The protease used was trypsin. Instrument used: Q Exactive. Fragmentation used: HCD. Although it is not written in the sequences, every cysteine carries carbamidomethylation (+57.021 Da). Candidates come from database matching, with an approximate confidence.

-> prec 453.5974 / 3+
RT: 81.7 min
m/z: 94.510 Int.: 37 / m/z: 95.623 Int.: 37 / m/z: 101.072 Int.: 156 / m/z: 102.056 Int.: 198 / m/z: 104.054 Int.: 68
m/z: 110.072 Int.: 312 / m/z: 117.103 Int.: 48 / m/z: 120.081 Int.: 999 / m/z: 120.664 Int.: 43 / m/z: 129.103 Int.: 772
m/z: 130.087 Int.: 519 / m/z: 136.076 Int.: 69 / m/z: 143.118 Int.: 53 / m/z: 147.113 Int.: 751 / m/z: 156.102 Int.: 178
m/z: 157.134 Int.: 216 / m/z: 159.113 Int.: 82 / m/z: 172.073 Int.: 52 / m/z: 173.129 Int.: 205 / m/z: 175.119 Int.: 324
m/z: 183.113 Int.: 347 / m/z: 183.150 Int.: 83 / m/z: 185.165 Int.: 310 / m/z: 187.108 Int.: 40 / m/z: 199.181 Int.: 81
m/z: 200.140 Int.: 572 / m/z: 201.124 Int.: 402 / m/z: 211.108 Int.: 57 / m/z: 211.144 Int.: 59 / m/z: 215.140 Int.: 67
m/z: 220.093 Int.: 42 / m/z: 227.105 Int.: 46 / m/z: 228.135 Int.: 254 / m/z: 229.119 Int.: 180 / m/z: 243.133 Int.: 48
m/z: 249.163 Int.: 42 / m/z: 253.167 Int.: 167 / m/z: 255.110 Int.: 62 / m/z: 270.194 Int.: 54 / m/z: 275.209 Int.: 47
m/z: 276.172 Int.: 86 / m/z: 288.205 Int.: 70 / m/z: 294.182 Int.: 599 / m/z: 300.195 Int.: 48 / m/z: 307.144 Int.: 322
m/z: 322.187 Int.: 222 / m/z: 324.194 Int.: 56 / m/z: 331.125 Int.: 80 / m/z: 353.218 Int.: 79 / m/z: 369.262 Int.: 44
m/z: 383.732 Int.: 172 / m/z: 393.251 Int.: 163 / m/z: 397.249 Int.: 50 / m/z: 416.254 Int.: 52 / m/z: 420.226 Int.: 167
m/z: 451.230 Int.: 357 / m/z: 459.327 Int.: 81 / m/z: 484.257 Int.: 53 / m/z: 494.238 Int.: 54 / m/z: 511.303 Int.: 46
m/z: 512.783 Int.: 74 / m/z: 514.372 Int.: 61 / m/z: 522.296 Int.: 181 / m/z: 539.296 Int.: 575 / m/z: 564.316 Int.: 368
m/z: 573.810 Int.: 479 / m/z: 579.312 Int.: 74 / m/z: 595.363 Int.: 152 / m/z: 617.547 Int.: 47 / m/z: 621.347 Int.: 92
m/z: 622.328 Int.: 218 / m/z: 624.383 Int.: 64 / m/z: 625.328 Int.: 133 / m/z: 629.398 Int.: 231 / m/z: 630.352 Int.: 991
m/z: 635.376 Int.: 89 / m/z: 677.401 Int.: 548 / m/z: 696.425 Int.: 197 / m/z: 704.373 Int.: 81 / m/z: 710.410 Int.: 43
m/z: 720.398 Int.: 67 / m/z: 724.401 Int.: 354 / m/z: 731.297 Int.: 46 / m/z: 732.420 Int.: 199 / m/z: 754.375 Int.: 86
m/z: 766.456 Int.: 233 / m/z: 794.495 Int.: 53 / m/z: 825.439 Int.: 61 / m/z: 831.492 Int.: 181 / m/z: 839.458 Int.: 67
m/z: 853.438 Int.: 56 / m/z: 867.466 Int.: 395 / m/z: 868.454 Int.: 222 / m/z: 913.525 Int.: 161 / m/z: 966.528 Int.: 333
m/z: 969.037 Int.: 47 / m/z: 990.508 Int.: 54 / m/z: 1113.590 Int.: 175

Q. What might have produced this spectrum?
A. VLRPEELEVFK
Conf.: confident, 99%

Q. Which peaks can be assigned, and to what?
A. [(102.056, "E immonium"), (120.081, "F immonium"), (129.103, "y1-18"), (130.087, "y1-17"), (147.113, "y1"), (185.165, "a2"), (276.172, "y2-18"), (294.182, "y2"), (369.262, "b3"), (393.251, "y3"), (522.296, "y4"), (573.810, "y9(2+)"), (595.363, "b5"), (621.347, "y10-18(2+)"), (630.352, "y10(2+)"), (635.376, "y5"), (724.401, "b6"), (966.528, "b8"), (990.508, "y8")]
Probable co-eluting peptide: LSDQFHDILIR, charge 3, m/z 452.92; its peaks: y1 175.119, b2 201.124, y2 288.205, y4 514.372, y5 629.398, y6 766.456, y7 913.525